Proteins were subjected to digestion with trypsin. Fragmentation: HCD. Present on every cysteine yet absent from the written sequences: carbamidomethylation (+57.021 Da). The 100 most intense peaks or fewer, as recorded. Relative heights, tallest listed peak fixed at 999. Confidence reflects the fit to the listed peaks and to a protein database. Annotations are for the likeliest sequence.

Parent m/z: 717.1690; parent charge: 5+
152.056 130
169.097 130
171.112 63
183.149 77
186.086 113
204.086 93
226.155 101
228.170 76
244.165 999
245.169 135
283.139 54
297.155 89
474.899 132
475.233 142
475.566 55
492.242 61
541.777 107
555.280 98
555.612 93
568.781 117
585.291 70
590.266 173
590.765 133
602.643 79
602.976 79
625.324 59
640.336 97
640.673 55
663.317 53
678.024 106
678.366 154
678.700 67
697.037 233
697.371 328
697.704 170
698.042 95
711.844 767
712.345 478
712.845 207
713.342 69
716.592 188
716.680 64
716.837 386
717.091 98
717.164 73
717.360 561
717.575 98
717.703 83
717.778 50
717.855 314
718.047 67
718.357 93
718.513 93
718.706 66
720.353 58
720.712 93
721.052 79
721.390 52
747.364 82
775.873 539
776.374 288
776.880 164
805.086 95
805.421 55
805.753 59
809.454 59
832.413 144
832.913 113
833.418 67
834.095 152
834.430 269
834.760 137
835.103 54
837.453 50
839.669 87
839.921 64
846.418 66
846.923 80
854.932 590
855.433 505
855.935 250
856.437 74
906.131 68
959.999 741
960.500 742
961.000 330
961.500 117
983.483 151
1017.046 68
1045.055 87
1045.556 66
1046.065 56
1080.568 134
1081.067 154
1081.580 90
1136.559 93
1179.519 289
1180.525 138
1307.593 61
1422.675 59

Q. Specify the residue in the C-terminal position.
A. It is lysine (K).

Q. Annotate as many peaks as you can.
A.
internal-PA 169.097
internal-IG 171.112
internal-AN 186.086
y2-18 226.155
b2 228.170
y2 244.165
y2 isotope 245.169
internal-PAN 283.139
internal-PAQ 297.155
y13(3+) 474.899
y13(3+) isotope 475.233
y13(3+) 2nd isotope 475.566
b9(2+) 492.242
b10(2+) 541.777
y16(3+) 555.280
y16(3+) isotope 555.612
b11(2+) 585.291
b18(3+) 602.643
b18(3+) isotope 602.976
y18(3+) 625.324
b19(3+) 640.336
b19(3+) isotope 640.673
y12(2+) 663.317
b20(3+) 678.024
b21(3+) 697.037
b21(3+) isotope 697.371
b21(3+) 2nd isotope 697.704
b21(3+) 3rd isotope 698.042
y13(2+) 711.844
y13(2+) isotope 712.345
y13(2+) 2nd isotope 712.845
y13(2+) 3rd isotope 713.342
precursor(5+) 717.164
b22(3+) 720.712
b22(3+) isotope 721.052
b22(3+) 2nd isotope 721.390
y14(2+) 747.364
y15(2+) 775.873
y15(2+) isotope 776.374
y15(2+) 2nd isotope 776.880
y24(3+) 805.086
y24(3+) isotope 805.421
y24(3+) 2nd isotope 805.753
y7 809.454
y16(2+) 832.413
y16(2+) isotope 832.913
y16(2+) 2nd isotope 833.418
y25(3+) 834.095
y25(3+) isotope 834.430
y25(3+) 2nd isotope 834.760
b17-17(2+) 846.418
b17-17(2+) isotope 846.923
b17(2+) 854.932
b17(2+) isotope 855.433
b17(2+) 2nd isotope 855.935
b17(2+) 3rd isotope 856.437
b19(2+) 959.999
b19(2+) isotope 960.500
b19(2+) 2nd isotope 961.000
b19(2+) 3rd isotope 961.500
b9 983.483
b21(2+) 1045.055
b21(2+) isotope 1045.556
b21(2+) 2nd isotope 1046.065
b22(2+) 1080.568
b22(2+) isotope 1081.067
y13 1422.675

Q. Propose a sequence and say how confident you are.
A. KVPAQESQDVSGSRPAAPLIGAPANSEDTHLVDPK
Confidence: 0.99
Alternative assignments: -

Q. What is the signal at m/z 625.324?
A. m/z 625.324 corresponds to y18(3+), i.e. the last 18 residues (PLIGAPANSEDTHLVDPK), charge 3+.